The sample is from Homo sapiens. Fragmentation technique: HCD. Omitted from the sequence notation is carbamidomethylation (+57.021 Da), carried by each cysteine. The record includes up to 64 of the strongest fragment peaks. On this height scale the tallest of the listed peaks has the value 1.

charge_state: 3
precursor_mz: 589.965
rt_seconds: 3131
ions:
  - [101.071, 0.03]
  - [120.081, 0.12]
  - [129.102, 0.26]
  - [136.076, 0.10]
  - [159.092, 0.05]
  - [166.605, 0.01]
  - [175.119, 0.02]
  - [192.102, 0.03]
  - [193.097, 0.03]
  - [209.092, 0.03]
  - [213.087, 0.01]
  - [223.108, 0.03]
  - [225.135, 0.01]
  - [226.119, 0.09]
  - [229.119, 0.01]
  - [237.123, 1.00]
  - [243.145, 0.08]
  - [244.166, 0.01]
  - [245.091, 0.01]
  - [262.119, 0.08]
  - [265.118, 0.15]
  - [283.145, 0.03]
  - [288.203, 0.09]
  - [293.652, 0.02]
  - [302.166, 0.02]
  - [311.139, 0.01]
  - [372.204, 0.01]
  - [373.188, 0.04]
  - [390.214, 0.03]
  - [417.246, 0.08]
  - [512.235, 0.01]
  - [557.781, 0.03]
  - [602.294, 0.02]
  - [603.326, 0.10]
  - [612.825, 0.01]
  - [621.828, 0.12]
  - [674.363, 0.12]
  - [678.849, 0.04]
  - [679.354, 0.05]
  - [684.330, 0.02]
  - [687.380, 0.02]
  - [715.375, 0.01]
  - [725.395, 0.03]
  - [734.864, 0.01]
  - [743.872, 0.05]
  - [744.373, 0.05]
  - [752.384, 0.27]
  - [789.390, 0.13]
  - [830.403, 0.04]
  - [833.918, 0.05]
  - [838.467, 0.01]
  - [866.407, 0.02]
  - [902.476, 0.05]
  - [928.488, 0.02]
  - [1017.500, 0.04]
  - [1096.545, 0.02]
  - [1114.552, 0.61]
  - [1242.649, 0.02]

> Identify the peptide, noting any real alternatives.
TYFNKPDIDAWELR
ID confidence: 99%
Other possibilities: none found

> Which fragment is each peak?
y1 = 175.119, y2 = 288.203, y3 = 417.246, y4 = 603.326, y4(2+) = 302.166, y5 = 674.363, y6 = 789.390, y7 = 902.476, y8 = 1017.500, y9 = 1114.552, y9(2+) = 557.781, y10 = 1242.649, y10(2+) = 621.828, y11(2+) = 678.849, y12(2+) = 752.384, y13(2+) = 833.918, b2 = 265.118, b7 = 866.407, y4-NH3(2+) = 293.652, y9-H2O = 1096.545, y10-H2O(2+) = 612.825, y12-NH3(2+) = 743.872, a2 = 237.123, int(PD) = 213.087, int(DI) = 229.119, int(NK) = 243.145, int(FN) = 262.119, int(YF-CO) = 283.145, int(YF) = 311.139, int(FNK) = 390.214, int(PDIDA) = 512.235, imm(F) = 120.081, imm(Y) = 136.076, imm(W) = 159.092, y11(2+) 13C = 679.354, y12-NH3(2+) 13C = 744.373

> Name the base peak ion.
The peak at m/z 237.123 belongs to a2, i.e. the first 2 residues (TY), charge 1+, minus CO.

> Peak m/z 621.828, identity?
m/z 621.828: y10(2+), the last 10 residues (KPDIDAWELR), charge 2+.